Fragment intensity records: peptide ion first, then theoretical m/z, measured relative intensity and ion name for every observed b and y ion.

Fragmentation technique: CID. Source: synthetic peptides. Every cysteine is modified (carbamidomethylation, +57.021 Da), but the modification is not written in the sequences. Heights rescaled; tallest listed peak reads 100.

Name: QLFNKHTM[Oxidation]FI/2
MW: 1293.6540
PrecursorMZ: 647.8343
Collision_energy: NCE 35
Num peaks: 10
426.2057 10 y3
508.7527 40 b8^2
527.2534 30 y4
582.2869 100 b9^2
583.8050 30 y9^2
631.3562 70 b5
664.3123 20 y5
869.4628 20 b7
906.4502 10 y7
1053.5186 20 y8

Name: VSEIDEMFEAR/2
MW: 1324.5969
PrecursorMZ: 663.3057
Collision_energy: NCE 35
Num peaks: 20
246.1561 12 y2
316.1503 12 b3
375.1987 22 y3
429.2344 16 b4
505.7342 2 y8^2
522.2671 44 y4
544.2613 14 b5
570.2555 14 y9^2
613.7715 14 y10^2
653.3076 35 y5
673.3039 4 b6
782.3502 30 y6
804.3444 15 b7
897.3771 100 y7
951.4128 11 b8
1010.4612 42 y8
1080.4554 10 b9
1139.5038 20 y9
1151.4926 5 b10
1226.5358 7 y10

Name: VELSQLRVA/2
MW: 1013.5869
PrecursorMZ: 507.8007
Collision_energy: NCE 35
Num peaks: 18
189.1234 16 y2
229.1183 64 b2
229.6579 5 y4^2
293.6872 1 y5^2
342.2024 19 b3
345.2245 32 y3
393.7452 24 y7^2
413.7427 29 b7^2
429.2344 9 b4
458.3085 47 y4
463.2769 85 b8^2
557.2930 16 b5
586.3671 21 y5
670.3770 13 b6
673.3992 54 y6
786.4832 100 y7
826.4781 41 b7
915.5258 4 y8